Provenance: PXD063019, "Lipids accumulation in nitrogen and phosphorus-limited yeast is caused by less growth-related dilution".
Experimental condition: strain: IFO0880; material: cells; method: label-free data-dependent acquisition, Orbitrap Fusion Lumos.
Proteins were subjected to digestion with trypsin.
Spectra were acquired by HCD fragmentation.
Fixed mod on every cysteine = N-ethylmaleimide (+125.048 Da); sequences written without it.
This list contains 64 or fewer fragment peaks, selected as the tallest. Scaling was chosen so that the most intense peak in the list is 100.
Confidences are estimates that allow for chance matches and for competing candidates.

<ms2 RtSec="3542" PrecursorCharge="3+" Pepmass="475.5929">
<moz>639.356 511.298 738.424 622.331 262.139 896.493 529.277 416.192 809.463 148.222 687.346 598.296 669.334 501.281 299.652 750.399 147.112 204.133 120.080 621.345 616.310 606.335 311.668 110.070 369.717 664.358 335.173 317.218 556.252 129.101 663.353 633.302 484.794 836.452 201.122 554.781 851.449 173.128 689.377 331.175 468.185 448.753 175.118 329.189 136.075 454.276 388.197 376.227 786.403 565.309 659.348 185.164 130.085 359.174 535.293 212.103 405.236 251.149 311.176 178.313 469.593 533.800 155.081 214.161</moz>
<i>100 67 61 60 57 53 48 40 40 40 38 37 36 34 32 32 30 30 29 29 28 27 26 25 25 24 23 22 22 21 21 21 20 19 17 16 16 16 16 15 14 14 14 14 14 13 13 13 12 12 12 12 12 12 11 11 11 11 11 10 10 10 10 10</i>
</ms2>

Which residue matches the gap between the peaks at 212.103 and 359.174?
The step is 147.071; phenylalanine (F) has residue mass 147.068 and matches it.

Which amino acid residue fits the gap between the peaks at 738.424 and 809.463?
Taking the difference yields 71.039, in agreement with alanine (A), residue mass 71.037.

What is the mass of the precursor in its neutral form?
It is 1423.757 Da, since (m/z − 1.00728) × 3 gives that value.

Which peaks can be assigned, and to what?
147.112 [y1], 204.133 [y2], 317.218 [y3], 454.276 [y4], 511.298 [y5], 639.356 [y6], 738.424 [y7], 369.717 [y7²⁺], 809.463 [y8], 405.236 [y8²⁺], 896.493 [y9], 448.753 [y9²⁺], 533.800 [y11²⁺], 664.358 [y14²⁺], 155.081 [b2], 212.103 [b3], 359.174 [b4], 416.192 [b5], 529.277 [b6], 616.310 [b7], 687.346 [b8], 786.403 [b9], 554.781 [b12²⁺], 129.101 [y1-H2O], 130.085 [y1-NH3], 622.331 [y6-NH3], 311.668 [y6-NH3²⁺], 598.296 [b7-H2O], 669.334 [b8-H2O], 331.175 [a4], 388.197 [a5], 501.281 [a6], 659.348 [a8], 469.593 [p-H2O³⁺], 173.128 [internal LS-CO], 201.122 [internal LS], 251.149 [internal HL], 110.070 [Imm-H], 120.080 [Imm-F]

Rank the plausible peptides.
PGGFGLSAVQGHLGK [0.99]

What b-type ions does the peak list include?
b2, b3, b4, b5, b6, b7, b8, b9 and b12.

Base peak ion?
The signal at m/z 639.356 is annotated y6: the last 6 residues (QGHLGK), charge 1+.

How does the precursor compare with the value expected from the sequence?
-0.2 ppm, based on a calculated m/z of 475.5930.

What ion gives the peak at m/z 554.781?
m/z 554.781 is due to b12²⁺, that is, the first 12 residues (PGGFGLSAVQGH), charge 2+.